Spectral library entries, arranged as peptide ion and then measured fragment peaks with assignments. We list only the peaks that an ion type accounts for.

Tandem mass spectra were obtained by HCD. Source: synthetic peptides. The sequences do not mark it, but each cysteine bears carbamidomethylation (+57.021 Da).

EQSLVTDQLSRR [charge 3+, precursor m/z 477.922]
112.087	84	immonium R-NH3
173.128	508	internal SL-CO
175.119	335	y(1)
185.165	98	internal LV-CO
199.071	42	internal TD-H2O
201.123	360	internal SL
213.159	37	internal LV
217.081	42	internal TD
240.098	412	b(2)-H2O
300.191	54	internal SLV
321.195	111	y(5)-H2O++
321.689	177	y(5)-NH3++
327.130	253	b(3)-H2O
330.201	942	y(5)++
345.140	65	b(3)
387.714	142	y(6)++
401.226	154	y(3)-NH3
418.252	54	y(3)
429.236	83	y(7)-H2O++
438.238	777	y(7)++
485.283	37	internal QLSR
487.772	999	y(8)++
514.309	118	y(4)-NH3
531.336	37	y(4)
544.314	284	y(9)++
578.825	93	y(10)-H2O++
587.830	878	y(10)++
642.369	163	y(5)-NH3
643.350	167	y(11)-NH3++
659.396	49	y(5)
757.394	180	y(6)-NH3
858.443	273	y(7)-NH3
875.468	45	y(7)
957.509	78	y(8)-NH3
Conf.: almost certain, 99%

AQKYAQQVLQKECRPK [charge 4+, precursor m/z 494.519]
129.102	564	y(1)-H2O
136.076	497	immonium Y
147.112	303	y(1)
183.076	225	b(2)-NH3
200.102	388	b(2)
490.254	361	precursor-NH3++++
490.508	315	precursor-NH3++++ iso1
529.793	999	y(8)++
579.329	856	y(9)++
592.656	728	y(14)+++
592.991	893	y(14)+++ iso1
634.838	246	y(10)-NH3++
635.340	338	y(15)+++
643.359	794	y(10)++
707.383	225	y(11)++
818.409	294	b(7)
824.427	210	y(13)++
Conf.: almost certain, 99%

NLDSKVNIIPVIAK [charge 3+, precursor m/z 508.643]
129.102	404	y(1)-H2O
130.086	36	y(1)-NH3
147.113	105	y(1)
169.133	77	internal PV-CO
197.128	175	internal PV
200.139	596	a(2)
216.134	49	internal SK
218.150	160	y(2)
228.134	122	b(2)
264.181	100	y(5)++
310.212	164	internal IPV
313.151	40	internal DSK-H2O
327.204	30	internal VNI
331.164	38	internal DSK
331.233	177	y(3)
381.249	118	internal PVIA
430.229	79	internal DSKV
430.302	46	y(4)
527.355	999	y(5)
547.870	52	y(10)++
591.384	117	y(11)++
639.343	27	b(6)-H2O
640.444	159	y(6)
648.898	192	y(12)++
657.359	81	b(6)
754.376	46	b(7)-NH3
771.400	85	b(7)
884.484	95	b(8)
Conf.: almost certain, 99%

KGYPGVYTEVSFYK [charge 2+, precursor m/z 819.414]
101.107	89	a(1)
120.081	684	immonium F
129.102	999	y(1)-H2O
130.087	320	y(1)-NH3
136.076	997	immonium Y
147.113	632	y(1)
155.082	387	internal PG
168.113	107	b(2)-H2O
186.123	186	b(2)
235.107	91	internal SF
254.149	515	internal PGV
292.165	124	y(2)-H2O
310.176	611	y(2)
318.144	92	internal GYP
321.192	169	a(3)
331.175	342	b(3)-H2O
332.161	158	b(3)-NH3
349.188	421	b(3)
376.149	91	internal YTE-H2O
394.161	120	internal YTE
417.210	309	internal YPGV
446.232	90	b(4)
457.239	130	y(3)
544.277	330	y(4)
574.338	155	a(6)
602.338	244	b(6)
643.344	176	y(5)
746.373	145	b(13)++
765.387	146	b(7)
772.382	95	y(6)
866.443	93	b(8)
873.444	200	y(7)
995.482	256	b(9)
1036.500	206	y(8)
1094.563	109	b(10)
1164.573	98	b(11)-NH3
1289.642	284	y(11)
Conf.: almost certain, 99%